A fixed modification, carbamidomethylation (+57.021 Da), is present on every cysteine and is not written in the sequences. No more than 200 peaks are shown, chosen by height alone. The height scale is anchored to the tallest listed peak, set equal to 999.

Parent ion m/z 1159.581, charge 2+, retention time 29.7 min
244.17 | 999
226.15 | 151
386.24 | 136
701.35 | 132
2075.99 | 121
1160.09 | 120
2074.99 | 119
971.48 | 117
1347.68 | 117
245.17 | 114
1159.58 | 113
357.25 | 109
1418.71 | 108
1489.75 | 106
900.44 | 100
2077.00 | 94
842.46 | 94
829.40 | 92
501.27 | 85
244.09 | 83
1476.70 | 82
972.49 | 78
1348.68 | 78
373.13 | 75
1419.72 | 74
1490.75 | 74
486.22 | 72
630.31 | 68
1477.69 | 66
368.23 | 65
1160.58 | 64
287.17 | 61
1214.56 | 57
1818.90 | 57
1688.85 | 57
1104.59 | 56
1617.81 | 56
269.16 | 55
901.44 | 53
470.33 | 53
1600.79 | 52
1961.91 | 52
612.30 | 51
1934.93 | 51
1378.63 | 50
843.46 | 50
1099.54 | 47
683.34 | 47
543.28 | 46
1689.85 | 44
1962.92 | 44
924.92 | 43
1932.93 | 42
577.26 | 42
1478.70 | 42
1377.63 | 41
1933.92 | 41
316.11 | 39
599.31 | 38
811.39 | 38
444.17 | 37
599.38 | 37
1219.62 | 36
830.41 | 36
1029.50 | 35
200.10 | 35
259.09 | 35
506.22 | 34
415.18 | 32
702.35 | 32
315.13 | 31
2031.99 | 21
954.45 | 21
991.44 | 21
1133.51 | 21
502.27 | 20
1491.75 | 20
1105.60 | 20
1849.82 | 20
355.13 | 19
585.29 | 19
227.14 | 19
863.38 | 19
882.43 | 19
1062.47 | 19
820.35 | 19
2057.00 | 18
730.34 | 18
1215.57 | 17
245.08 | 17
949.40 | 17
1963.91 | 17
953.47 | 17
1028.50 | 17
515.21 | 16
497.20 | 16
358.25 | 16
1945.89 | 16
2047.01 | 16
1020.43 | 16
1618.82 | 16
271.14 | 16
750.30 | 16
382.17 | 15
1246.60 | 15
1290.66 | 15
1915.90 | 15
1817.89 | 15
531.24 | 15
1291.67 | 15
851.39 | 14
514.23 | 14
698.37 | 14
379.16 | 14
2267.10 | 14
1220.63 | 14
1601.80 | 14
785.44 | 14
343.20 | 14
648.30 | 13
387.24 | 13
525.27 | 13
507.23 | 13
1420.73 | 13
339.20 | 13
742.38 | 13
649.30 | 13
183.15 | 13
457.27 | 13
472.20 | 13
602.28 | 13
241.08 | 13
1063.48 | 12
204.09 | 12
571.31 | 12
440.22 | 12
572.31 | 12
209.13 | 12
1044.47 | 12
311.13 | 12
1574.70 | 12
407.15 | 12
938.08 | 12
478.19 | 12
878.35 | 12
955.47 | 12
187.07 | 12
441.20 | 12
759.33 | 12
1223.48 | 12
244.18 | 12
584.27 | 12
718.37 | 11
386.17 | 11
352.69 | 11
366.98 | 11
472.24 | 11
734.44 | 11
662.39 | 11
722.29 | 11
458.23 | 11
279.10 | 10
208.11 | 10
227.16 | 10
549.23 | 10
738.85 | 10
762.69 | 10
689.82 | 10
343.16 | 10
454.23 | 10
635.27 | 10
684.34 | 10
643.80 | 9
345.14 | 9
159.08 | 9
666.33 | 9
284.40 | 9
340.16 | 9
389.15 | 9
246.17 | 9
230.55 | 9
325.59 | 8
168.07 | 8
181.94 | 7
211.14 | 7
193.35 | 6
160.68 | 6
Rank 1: GTKVDEAQAAGADYVGGEELIPK
Reliability: high
PTMs: none
Chemical formula: C100H160N26O37
Intensity explained: 82%
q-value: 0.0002
Source protein: Large ribosomal subunit protein uL1 (rplA, C7G6S5)
Protein positions: 80-102
Protein's organism: Roseburia intestinalis
Precursor neutral mass: 2317.147 Da
Residues whose order the peaks leave open: G1-T2, G17-E18, P22-K23
Peak annotations: {"159.08": "b2", "183.15": "int IP-28", "187.07": "int AD", "200.10": "int AQ", "211.14": "int IP", "226.15": "y2-18", "227.14": "y2-17", "227.16": "y2-18 M+1", "241.08": "int EE-18", "244.09": "int GAD", "244.17": "y2", "245.08": "int DE", "245.17": "y2 M+1", "246.17": "y2 M+2", "259.09": "int EE", "269.16": "b3-18", "271.14": "int AQA", "279.10": "int DY", "287.17": "b3", "315.13": "int AGAD", "316.11": "int DEA", "343.16": "int VGGE", "343.20": "int KVD", "357.25": "y3", "358.25": "a4", "368.23": "b4-18", "373.13": "int GGEE", "386.24": "b4", "387.24": "b4 M+1", "407.15": "int GADY", "415.18": "int VDEA", "444.17": "int DEAQ", "470.33": "y4", "472.24": "int KVDE", "501.27": "b5", "502.27": "b5 M+1", "599.38": "y5", "612.30": "b6-18", "630.31": "b6", "683.34": "b7-18", "684.34": "b7-18 M+1", "701.35": "b7", "702.35": "b7 M+1", "730.34": "b15-17^2+", "738.85": "b15^2+", "785.44": "y7", "811.39": "b8-18", "829.40": "b8", "830.41": "b8 M+1", "842.46": "y8", "843.46": "y8 M+1", "851.39": "b18-18^2+", "882.43": "b9-18", "900.44": "b9", "901.44": "b9 M+1", "924.92": "b19^2+", "953.47": "b10-18", "954.45": "b10-17", "971.48": "b10", "972.49": "b10 M+1", "1028.50": "b11", "1099.54": "b12", "1104.59": "y10", "1105.60": "y10 M+1", "1159.58": "prec^2+", "1160.09": "prec^2+ M+1", "1160.58": "prec^2+ M+2", "1214.56": "b13", "1215.57": "b13 M+1", "1219.62": "y11", "1220.63": "y11 M+1", "1290.66": "y12", "1291.67": "y12 M+1", "1347.68": "y13", "1348.68": "y13 M+1", "1377.63": "b14", "1378.63": "b14 M+1", "1418.71": "y14", "1419.72": "y14 M+1", "1420.73": "y14 M+2", "1476.70": "b15", "1477.69": "b15 M+1", "1478.70": "b15 M+2", "1489.75": "y15", "1490.75": "y15 M+1", "1491.75": "y15 M+2", "1600.79": "y16-17", "1601.80": "y16-17 M+1", "1617.81": "y16", "1618.82": "y16 M+1", "1688.85": "y17", "1689.85": "y17 M+1", "1817.89": "y18", "1915.90": "y19-17", "1932.93": "y19", "1933.92": "a20", "1934.93": "a20 M+1", "1961.91": "b20", "1962.92": "b20 M+1", "1963.91": "b20 M+2", "2031.99": "y20", "2047.01": "a21", "2074.99": "b21", "2075.99": "b21 M+1", "2077.00": "b21 M+2"}

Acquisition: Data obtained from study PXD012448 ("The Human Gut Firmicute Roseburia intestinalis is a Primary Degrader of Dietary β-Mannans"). Material from Roseburia intestinalis L1-82 was analysed. Sample conditions: strain: L1-82; genome: PRJNA30005; medium: YCFA with 0.5% acetylated galactoglucomannan; time: mid-exponential phase. Proteolytic enzyme: trypsin. Instrument and fragmentation method: Q Exactive, HCD.